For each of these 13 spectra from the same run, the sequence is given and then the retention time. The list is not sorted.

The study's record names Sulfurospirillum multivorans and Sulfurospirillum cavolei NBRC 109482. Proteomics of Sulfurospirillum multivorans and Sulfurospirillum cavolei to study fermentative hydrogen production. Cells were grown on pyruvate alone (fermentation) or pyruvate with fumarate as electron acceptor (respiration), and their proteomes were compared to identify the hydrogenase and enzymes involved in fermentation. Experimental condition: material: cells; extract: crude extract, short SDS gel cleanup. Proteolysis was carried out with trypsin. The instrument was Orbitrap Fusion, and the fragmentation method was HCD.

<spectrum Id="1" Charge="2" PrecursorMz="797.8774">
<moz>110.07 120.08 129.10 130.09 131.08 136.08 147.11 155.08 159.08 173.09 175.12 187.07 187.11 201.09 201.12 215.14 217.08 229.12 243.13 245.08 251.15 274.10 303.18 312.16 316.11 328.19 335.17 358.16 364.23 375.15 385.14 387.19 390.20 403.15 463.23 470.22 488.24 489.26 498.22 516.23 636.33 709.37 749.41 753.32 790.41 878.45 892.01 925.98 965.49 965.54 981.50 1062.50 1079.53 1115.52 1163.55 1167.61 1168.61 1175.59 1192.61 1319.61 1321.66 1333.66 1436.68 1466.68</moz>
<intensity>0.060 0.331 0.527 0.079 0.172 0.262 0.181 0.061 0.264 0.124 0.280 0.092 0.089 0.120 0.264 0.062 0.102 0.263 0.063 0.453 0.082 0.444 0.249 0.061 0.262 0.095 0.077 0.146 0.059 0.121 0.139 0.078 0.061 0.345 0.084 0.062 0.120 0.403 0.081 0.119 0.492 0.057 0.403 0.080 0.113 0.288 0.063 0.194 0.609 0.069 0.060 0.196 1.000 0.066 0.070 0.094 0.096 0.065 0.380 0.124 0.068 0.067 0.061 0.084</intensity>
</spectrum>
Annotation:
  175.12 y1
  303.18 y2
  489.26 y3
  636.33 y4
  749.41 y5
  878.45 y6
  965.49 y7
  1079.53 y8
  1192.61 y9
  1321.66 y10
  1436.68 y11
  159.08 b2
  274.10 b3
  403.15 b4
  516.23 b5
  1062.50 y8-NH3
  1175.59 y9-NH3
  385.14 b4-H2O
  498.22 b5-H2O
  131.08 a2
  375.15 a4
  488.24 a5
  187.07 internal AD
  215.14 internal EL-CO
  217.08 internal SE
  243.13 internal EL
  245.08 internal DE
  316.11 internal ADE
  358.16 internal DEL
  120.08 immonium F
Rank 1: SADELNSELFWQR (confidence 0.99)
Elution time: 62.5 minutes

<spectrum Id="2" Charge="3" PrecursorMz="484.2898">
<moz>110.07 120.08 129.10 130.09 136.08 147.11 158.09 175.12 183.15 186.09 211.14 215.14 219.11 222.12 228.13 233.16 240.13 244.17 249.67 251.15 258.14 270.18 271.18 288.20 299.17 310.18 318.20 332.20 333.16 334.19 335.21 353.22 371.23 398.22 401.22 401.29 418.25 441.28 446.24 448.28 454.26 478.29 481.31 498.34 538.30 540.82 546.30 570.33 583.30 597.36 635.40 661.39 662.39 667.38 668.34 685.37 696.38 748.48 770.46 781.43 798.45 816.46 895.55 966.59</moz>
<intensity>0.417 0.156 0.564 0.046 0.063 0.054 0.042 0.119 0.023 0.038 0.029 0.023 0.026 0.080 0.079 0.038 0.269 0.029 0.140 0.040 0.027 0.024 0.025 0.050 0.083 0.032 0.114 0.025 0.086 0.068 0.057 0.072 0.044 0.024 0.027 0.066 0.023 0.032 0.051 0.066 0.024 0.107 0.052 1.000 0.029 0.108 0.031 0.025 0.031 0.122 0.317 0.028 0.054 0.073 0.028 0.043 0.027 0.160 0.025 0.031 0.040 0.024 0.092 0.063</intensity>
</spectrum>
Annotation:
  175.12 y1
  288.20 y2
  401.29 y3
  498.34 y4
  249.67 y4²⁺
  635.40 y5
  318.20 y5²⁺
  748.48 y6
  895.55 y7
  448.28 y7²⁺
  966.59 y8
  540.82 y9²⁺
  597.36 y10²⁺
  441.28 y11³⁺
  258.14 b2
  371.23 b3
  816.46 b7
  158.09 y1-NH3
  271.18 y2-NH3
  481.31 y4-NH3
  240.13 b2-H2O
  353.22 b3-H2O
  538.30 b5-H2O
  685.37 b6-H2O
  798.45 b7-H2O
  478.29 prec-H2O³⁺
  183.15 internal PL-CO
  186.09 internal NA
  211.14 internal PL
  219.11 internal AF
  228.13 internal LN
  251.15 internal LH
  299.17 internal LNA
  332.20 internal AFL
  333.16 internal NAF
  398.22 internal FLH
  446.24 internal LNAF
  110.07 immonium H
  120.08 immonium F
Rank 1: EKLNAFLHPLIR (confidence 0.99)
Elution time: 56.1 minutes

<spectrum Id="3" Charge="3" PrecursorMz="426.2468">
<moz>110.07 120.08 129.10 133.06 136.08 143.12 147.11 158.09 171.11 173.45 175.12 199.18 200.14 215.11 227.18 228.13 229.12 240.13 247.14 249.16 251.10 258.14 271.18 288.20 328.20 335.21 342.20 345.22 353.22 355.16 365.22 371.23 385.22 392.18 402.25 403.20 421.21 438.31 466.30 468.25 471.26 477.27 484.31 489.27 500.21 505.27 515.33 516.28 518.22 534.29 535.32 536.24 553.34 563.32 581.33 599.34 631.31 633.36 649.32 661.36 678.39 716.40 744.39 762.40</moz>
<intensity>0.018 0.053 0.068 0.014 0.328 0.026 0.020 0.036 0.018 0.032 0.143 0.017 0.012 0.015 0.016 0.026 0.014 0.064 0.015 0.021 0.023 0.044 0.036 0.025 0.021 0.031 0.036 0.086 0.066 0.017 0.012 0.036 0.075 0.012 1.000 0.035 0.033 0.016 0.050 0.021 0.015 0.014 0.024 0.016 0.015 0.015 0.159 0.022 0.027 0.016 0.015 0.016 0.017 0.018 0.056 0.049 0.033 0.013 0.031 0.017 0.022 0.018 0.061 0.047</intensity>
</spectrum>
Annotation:
  175.12 y1
  288.20 y2
  345.22 y3
  402.25 y4
  515.33 y5
  678.39 y6
  258.14 b2
  371.23 b3
  484.31 b4
  599.34 b5
  762.40 b6
  158.09 y1-NH3
  271.18 y2-NH3
  328.20 y3-NH3
  385.22 y4-NH3
  240.13 b2-H2O
  353.22 b3-H2O
  466.30 b4-H2O
  581.33 b5-H2O
  744.39 b6-H2O
  143.12 internal LG-CO
  171.11 internal LG
  199.18 internal LL-CO
  227.18 internal LL
  228.13 internal LGG
  229.12 internal LD
  342.20 internal LLD
  392.18 internal LDY
  505.27 internal LLDY
  136.08 immonium Y
Rank 1: EKLLDYLGGIR (confidence 0.99)
Elution time: 59.4 minutes

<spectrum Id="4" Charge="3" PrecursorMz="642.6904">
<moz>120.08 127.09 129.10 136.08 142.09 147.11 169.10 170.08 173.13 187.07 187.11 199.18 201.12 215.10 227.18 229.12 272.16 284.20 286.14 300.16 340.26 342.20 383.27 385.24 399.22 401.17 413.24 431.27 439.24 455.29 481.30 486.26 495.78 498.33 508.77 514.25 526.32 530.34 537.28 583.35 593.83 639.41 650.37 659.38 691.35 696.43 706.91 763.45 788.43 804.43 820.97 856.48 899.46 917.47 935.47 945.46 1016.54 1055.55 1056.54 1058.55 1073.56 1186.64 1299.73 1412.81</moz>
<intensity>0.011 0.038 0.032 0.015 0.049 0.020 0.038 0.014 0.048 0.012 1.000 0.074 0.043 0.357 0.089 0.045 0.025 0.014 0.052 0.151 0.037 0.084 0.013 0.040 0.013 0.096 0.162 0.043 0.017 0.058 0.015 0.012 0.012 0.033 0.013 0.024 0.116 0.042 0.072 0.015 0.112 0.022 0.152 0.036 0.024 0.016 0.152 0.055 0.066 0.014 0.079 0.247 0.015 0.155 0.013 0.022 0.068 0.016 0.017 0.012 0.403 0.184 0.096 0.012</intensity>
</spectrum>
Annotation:
  147.11 y1
  431.27 y3
  530.34 y4
  659.38 y5
  788.43 y6
  917.47 y7
  1016.54 y8
  508.77 y8²⁺
  1073.56 y9
  537.28 y9²⁺
  1186.64 y10
  593.83 y10²⁺
  1299.73 y11
  650.37 y11²⁺
  1412.81 y12
  706.91 y12²⁺
  763.45 y13²⁺
  820.97 y14²⁺
  856.48 y15²⁺
  215.10 b2
  286.14 b3
  401.17 b4
  514.25 b5
  129.10 y1-H2O
  899.46 y7-H2O
  1055.55 y9-H2O
  1056.54 y9-NH3
  187.11 a2
  486.26 a5
  187.07 internal AD
  199.18 internal II-CO
  201.12 internal DI-CO
  227.18 internal II
  229.12 internal DI
  284.20 internal LLG
  300.16 internal ADI
  340.26 internal IIL
  342.20 internal DII
  383.27 internal LLGV
  399.22 internal VADI
  413.24 internal ADII
  455.29 internal DIIL
Rank 1: DVADIILLGVEEEVRQK (confidence 0.99)
Elution time: 87.3 minutes

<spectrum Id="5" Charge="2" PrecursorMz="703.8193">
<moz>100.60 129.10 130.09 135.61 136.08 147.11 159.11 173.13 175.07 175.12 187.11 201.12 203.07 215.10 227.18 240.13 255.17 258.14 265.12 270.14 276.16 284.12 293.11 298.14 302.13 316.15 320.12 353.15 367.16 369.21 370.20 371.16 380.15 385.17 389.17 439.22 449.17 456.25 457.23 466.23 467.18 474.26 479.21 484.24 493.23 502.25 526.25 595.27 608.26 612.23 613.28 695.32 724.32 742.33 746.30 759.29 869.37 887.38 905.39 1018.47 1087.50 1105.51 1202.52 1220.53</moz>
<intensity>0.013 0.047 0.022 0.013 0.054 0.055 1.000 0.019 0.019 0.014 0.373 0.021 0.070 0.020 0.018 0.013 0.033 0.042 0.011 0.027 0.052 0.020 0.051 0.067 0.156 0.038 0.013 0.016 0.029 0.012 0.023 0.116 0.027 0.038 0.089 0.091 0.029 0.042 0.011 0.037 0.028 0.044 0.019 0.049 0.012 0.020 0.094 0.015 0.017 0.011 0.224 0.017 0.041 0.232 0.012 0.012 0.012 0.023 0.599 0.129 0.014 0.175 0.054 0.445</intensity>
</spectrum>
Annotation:
  147.11 y1
  276.16 y2
  439.22 y3
  526.25 y4
  613.28 y5
  742.33 y6
  905.39 y7
  1018.47 y8
  1105.51 y9
  1220.53 y10
  187.11 b2
  302.13 b3
  389.17 b4
  502.25 b5
  129.10 y1-H2O
  130.09 y1-NH3
  258.14 y2-H2O
  595.27 y5-H2O
  724.32 y6-H2O
  887.38 y7-H2O
  1087.50 y9-H2O
  1202.52 y10-H2O
  284.12 b3-H2O
  371.16 b4-H2O
  484.24 b5-H2O
  159.11 a2
  474.26 a5
  173.13 internal SL-CO
  175.07 internal SS
  201.12 internal SL
  203.07 internal DS
  215.10 internal VD
  265.12 internal YE-CO
  293.11 internal YE
  298.14 internal DSL-H2O
  316.15 internal DSL
  380.15 internal YES
  467.18 internal YESS
  479.21 internal DSLY
  493.23 internal SLYE
  136.08 immonium Y
Rank 1: SVDSLYESSYEK (confidence 0.99)
Elution time: 38.5 minutes

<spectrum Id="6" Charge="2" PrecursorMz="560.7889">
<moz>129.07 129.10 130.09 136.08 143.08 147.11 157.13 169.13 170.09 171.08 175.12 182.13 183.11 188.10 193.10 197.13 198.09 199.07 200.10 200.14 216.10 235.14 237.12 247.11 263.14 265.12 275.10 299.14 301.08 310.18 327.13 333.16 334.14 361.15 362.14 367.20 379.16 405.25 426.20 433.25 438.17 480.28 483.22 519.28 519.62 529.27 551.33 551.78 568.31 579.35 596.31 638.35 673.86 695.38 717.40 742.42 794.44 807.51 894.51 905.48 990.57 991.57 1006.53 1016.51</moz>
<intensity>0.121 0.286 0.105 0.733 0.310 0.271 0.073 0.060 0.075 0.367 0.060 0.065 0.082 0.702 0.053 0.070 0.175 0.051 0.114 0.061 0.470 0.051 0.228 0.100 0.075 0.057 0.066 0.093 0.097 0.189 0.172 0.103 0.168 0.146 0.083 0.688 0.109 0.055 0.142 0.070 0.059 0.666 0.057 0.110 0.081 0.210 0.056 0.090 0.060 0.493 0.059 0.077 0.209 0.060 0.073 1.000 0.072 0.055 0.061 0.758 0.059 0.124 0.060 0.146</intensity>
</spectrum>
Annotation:
  147.11 y1
  310.18 y2
  367.20 y3
  480.28 y4
  579.35 y5
  742.42 y6
  905.48 y7
  1006.53 y8
  216.10 b2
  379.16 b3
  129.10 y1-H2O
  130.09 y1-NH3
  198.09 b2-H2O
  199.07 b2-NH3
  361.15 b3-H2O
  362.14 b3-NH3
  188.10 a2
  551.78 prec-H2O²⁺
  235.14 internal YV-CO
  237.12 internal TY-CO
  247.11 internal TY-H2O
  263.14 internal YV
  265.12 internal TY
  299.14 internal YY-CO
  327.13 internal YY
  426.20 internal YYV
  433.25 internal YVIG
  136.08 immonium Y
Rank 1: NTYYVIGYK (confidence 0.99)
Elution time: 42.5 minutes

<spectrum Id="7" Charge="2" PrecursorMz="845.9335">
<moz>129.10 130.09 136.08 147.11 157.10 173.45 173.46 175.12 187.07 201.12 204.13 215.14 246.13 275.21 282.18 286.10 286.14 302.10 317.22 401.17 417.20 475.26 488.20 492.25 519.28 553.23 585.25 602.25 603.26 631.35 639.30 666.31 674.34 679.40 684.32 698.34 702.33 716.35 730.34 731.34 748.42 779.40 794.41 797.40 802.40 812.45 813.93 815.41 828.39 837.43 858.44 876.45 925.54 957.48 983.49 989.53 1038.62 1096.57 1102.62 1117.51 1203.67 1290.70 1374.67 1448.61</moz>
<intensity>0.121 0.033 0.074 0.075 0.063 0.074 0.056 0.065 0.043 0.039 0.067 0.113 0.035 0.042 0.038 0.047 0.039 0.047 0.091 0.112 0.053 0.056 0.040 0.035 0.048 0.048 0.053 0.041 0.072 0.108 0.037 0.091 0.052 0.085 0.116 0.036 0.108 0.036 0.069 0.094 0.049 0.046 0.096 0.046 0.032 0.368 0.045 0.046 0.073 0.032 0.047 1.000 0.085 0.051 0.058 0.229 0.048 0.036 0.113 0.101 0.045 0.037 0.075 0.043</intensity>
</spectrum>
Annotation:
  147.11 y1
  275.21 y2
  519.28 y4
  666.31 y5
  779.40 y6
  876.45 y7
  989.53 y8
  1102.62 y9
  1203.67 y10
  1290.70 y11
  157.10 b2
  286.14 b3
  401.17 b4
  488.20 b5
  702.33 b7
  815.41 b8
  130.09 y1-NH3
  812.45 y7-CH4SO
  858.44 y7-H2O
  925.54 y8-CH4SO
  1038.62 y9-CH4SO
  684.32 b7-H2O
  797.40 b8-H2O
  129.10 a2
  674.34 a7
  813.93 prec-CH4SO²⁺
  187.07 internal GE
  215.14 internal TL
  302.10 internal GED
  417.20 internal DSTL
  602.25 internal PLM(ox)DE
  730.34 internal PLM(ox)DEK
Rank 1: VGEDSTLIPLM(ox)DEKK (confidence 0.99)
Likely co-fragmented peptide: IRVNNQEEIYDLGK, 2+, precursor 845.94. Ions: y2 204.13, y3 317.22, y7 837.43, b8 983.49, b9 1096.57, b11 1374.67
Elution time: 40.8 minutes

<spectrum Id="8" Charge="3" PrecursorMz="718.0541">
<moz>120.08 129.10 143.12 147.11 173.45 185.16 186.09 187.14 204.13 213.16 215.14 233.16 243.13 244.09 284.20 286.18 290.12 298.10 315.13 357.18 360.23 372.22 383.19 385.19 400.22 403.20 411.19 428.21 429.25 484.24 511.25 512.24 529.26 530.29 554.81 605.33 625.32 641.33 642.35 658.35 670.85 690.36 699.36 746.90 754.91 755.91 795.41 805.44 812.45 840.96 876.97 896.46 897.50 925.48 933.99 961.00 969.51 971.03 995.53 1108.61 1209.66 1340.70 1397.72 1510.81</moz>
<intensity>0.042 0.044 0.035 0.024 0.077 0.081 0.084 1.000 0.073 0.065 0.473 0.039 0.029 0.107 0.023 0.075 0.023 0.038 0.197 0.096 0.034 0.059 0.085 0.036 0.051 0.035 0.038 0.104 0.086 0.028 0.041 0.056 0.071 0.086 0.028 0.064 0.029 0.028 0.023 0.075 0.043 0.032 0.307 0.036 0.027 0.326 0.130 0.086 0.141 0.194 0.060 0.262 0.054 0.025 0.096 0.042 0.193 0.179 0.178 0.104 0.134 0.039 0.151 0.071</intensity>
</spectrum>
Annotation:
  147.11 y1
  204.13 y2
  372.22 y4
  429.25 y5
  530.29 y6
  658.35 y7
  795.41 y8
  896.46 y9
  995.53 y10
  1108.61 y11
  554.81 y11²⁺
  1209.66 y12
  605.33 y12²⁺
  1340.70 y13
  670.85 y13²⁺
  1397.72 y14
  699.36 y14²⁺
  1510.81 y15
  755.91 y15²⁺
  876.97 y17²⁺
  933.99 y18²⁺
  969.51 y19²⁺
  215.14 b2
  286.18 b3
  400.22 b4
  529.26 b5
  642.35 b6
  812.45 b8
  129.10 y1-H2O
  641.33 y7-NH3
  690.36 y14-H2O²⁺
  746.90 y15-H2O²⁺
  961.00 y19-NH3²⁺
  383.19 b4-NH3
  511.25 b5-H2O
  512.24 b5-NH3
  625.32 b6-NH3
  925.48 b9-H2O
  187.14 a2
  185.16 internal LV-CO
  186.09 internal AN
  213.16 internal LV
  243.13 internal EI
  244.09 internal NE
  284.20 internal ILG
  290.12 internal GMT
  315.13 internal ANE
  357.18 internal NEI
  403.20 internal LGMT
  428.21 internal LANE
Rank 1: TLANEILGMTLVTHQTGPAGK (confidence 0.99)
Elution time: 68.1 minutes

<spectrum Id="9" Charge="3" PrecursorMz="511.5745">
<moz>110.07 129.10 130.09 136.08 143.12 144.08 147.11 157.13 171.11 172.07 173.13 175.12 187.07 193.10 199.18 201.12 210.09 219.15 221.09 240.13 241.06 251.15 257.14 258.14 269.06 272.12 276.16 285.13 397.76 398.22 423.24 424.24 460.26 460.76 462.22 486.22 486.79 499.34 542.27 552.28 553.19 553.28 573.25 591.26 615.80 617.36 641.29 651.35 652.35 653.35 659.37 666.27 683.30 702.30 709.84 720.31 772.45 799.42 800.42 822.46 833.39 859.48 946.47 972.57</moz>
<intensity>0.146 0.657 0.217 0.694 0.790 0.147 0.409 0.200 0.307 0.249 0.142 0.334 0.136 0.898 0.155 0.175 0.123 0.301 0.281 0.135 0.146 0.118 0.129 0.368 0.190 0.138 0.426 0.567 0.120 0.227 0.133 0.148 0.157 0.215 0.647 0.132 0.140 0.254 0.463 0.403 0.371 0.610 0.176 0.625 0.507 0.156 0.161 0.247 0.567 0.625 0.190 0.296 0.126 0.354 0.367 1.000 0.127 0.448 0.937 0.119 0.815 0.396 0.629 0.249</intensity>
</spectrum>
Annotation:
  147.11 y1
  276.16 y2
  462.22 y4
  591.26 y5
  720.31 y6
  833.39 y7
  946.47 y8
  542.27 y9²⁺
  615.80 y10²⁺
  709.84 y12²⁺
  172.07 b2
  129.10 y1-H2O
  130.09 y1-NH3
  258.14 y2-H2O
  573.25 y5-H2O
  702.30 y6-H2O
  683.30 b6-NH3
  144.08 a2
  398.22 internal FHI
  110.07 immonium H
Rank 1: NGMFHIIEEGEEK (confidence 0.99)
Likely co-fragmented peptide: GLSTTVLSLC(cam)PVKR, 3+, precursor 510.96. Ions: b2 171.11, y1 175.12, y4 499.34, y5 659.37, y6 772.45, y7 859.48, y8 972.57
Elution time: 48.9 minutes

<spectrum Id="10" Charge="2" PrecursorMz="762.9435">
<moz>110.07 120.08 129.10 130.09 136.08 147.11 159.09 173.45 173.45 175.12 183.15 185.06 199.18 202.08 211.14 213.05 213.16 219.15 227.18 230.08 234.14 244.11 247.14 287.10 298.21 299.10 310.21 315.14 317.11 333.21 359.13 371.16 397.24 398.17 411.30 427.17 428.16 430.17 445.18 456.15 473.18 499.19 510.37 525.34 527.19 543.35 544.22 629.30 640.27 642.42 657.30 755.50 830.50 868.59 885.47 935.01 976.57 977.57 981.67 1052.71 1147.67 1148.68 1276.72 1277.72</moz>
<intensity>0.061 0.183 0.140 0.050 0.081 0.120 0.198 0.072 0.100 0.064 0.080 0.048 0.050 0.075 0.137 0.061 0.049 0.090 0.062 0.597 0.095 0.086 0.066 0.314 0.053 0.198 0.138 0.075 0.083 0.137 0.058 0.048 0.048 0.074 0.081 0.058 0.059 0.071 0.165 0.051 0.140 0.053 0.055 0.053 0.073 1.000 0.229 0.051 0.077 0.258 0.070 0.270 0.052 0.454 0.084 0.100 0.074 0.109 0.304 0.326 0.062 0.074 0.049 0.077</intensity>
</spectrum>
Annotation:
  147.11 y1
  234.14 y2
  333.21 y3
  543.35 y5
  642.42 y6
  755.50 y7
  868.59 y8
  981.67 y9
  1052.71 y10
  230.08 b2
  287.10 b3
  473.18 b4
  544.22 b5
  657.30 b6
  129.10 y1-H2O
  130.09 y1-NH3
  525.34 y5-H2O
  213.05 b2-NH3
  456.15 b4-NH3
  527.19 b5-NH3
  640.27 b6-NH3
  202.08 a2
  445.18 a4
  629.30 a6
  183.15 internal PI-CO
  199.18 internal IL-CO
  211.14 internal PI
  213.16 internal LV
  227.18 internal IL
  244.11 internal GW
  298.21 internal AIL
  310.21 internal LVP
  315.14 internal GWA
  359.13 internal DGW
  397.24 internal PIVS
  411.30 internal AILL
  430.17 internal DGWA
  159.09 immonium W
Rank 1: NDGWAILLVPIVSK (confidence 0.99)
Elution time: 86.2 minutes

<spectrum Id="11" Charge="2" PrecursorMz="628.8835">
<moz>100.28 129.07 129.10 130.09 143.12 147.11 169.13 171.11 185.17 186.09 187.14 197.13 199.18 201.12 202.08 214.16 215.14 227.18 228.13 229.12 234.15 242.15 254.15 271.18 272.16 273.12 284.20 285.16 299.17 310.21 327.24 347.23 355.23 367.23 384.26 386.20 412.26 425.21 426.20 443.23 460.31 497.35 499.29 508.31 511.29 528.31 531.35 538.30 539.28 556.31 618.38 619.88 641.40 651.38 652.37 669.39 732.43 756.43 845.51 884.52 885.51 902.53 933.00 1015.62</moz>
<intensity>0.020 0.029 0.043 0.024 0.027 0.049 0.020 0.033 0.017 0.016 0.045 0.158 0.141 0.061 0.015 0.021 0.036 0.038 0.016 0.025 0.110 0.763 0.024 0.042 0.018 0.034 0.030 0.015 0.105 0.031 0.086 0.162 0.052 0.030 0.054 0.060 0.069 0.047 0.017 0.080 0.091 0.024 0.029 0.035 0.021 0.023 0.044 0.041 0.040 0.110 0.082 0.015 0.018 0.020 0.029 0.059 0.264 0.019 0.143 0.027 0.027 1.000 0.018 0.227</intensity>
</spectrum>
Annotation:
  147.11 y1
  234.15 y2
  347.23 y3
  460.31 y4
  531.35 y5
  618.38 y6
  732.43 y7
  845.51 y8
  902.53 y9
  1015.62 y10
  508.31 y10²⁺
  129.07 b2
  242.15 b3
  355.23 b4
  412.26 b5
  129.10 y1-H2O
  130.09 y1-NH3
  884.52 y9-H2O
  885.51 y9-NH3
  214.16 a3
  327.24 a4
  384.26 a5
  619.88 prec-H2O²⁺
  143.12 internal IG-CO
  171.11 internal IG
  199.18 internal LI-CO
  201.12 internal LS
  202.08 internal NS
  227.18 internal LI
  228.13 internal IN
  254.15 internal SAI-H2O
  272.16 internal SAI
  273.12 internal NSA
  284.20 internal LIG
  285.16 internal GIN
  386.20 internal INSA
Rank 1: GALIGINSAILSK (confidence 0.99)
Elution time: 57.5 minutes

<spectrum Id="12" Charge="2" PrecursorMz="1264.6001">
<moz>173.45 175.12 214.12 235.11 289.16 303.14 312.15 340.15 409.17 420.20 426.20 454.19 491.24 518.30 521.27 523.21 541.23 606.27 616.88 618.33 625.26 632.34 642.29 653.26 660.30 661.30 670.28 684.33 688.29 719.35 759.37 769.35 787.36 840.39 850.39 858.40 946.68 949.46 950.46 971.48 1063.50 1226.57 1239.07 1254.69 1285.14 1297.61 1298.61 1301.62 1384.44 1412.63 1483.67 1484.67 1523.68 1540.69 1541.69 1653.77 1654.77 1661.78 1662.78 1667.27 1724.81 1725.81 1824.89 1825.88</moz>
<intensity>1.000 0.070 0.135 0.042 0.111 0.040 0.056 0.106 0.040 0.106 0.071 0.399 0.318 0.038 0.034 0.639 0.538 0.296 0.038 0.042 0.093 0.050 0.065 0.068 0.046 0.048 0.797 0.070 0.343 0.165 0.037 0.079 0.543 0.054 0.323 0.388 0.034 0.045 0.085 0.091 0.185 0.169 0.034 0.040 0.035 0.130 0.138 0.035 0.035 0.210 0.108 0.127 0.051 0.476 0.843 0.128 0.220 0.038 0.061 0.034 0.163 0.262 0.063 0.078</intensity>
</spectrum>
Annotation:
  175.12 y1
  289.16 y2
  420.20 y3
  491.24 y4
  606.27 y5
  719.35 y6
  850.39 y7
  949.46 y8
  1063.50 y9
  1226.57 y10
  1297.61 y11
  1412.63 y12
  1483.67 y13
  1540.69 y14
  1653.77 y15
  1724.81 y16
  340.15 b3-NH3
  454.19 b4-NH3
  541.23 b5-NH3
  688.29 b6-NH3
  787.36 b7-NH3
  858.40 b8-NH3
  971.48 b9-NH3
  1661.78 b16-NH3
  214.12 internal VN
  235.11 internal SF
  1298.61 y11 M+1
  1484.67 y13 M+1
  1541.69 y14 M+1
  1654.77 y15 M+1
  1662.78 b16-NH3 M+1
  1725.81 y16 M+1
Rank 1: QEVNSFVALGADAYNVMLDAMNR (confidence 0.99)
Elution time: 118.6 minutes

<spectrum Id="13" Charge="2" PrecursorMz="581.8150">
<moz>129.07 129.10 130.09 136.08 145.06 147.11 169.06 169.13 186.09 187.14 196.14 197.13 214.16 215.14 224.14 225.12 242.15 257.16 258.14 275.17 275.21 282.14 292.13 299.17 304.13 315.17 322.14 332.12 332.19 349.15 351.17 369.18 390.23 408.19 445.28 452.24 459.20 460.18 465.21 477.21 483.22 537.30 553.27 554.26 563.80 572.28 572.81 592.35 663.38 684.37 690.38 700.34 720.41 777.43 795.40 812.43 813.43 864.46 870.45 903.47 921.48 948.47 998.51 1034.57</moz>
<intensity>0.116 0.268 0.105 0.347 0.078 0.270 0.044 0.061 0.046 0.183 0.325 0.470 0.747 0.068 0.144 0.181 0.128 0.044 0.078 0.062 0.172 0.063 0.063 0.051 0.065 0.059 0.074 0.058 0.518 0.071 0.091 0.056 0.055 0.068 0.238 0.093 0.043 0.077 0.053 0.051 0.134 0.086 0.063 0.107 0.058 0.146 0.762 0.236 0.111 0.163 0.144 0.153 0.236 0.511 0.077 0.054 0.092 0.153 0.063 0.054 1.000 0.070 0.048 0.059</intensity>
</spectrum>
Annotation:
  147.11 y1
  275.17 y2
  332.19 y3
  445.28 y4
  592.35 y5
  663.38 y6
  720.41 y7
  777.43 y8
  864.46 y9
  921.48 y10
  1034.57 y11
  242.15 b2
  299.17 b3
  129.10 y1-H2O
  130.09 y1-NH3
  257.16 y2-H2O
  258.14 y2-NH3
  315.17 y3-NH3
  903.47 y10-H2O
  452.24 y10-H2O²⁺
  224.14 b2-H2O
  225.12 b2-NH3
  282.14 b3-NH3
  369.18 b4-NH3
  483.22 b6-NH3
  553.27 b7-H2O
  554.26 b7-NH3
  700.34 b8-H2O
  813.43 b9-H2O
  870.45 b10-H2O
  998.51 b11-H2O
  214.16 a2
  572.81 prec-H2O²⁺
  129.07 internal GA
  145.06 internal GS
  186.09 internal GQ
Rank 1: QIGSGGAFIGQK (confidence 0.99)
Likely co-fragmented peptide: EGYQFFDKK, 2+, precursor 581.28. Ions: y2 275.21, y3 390.23, y4 537.30, y5 684.37, y6 812.43
Elution time: 33.7 minutes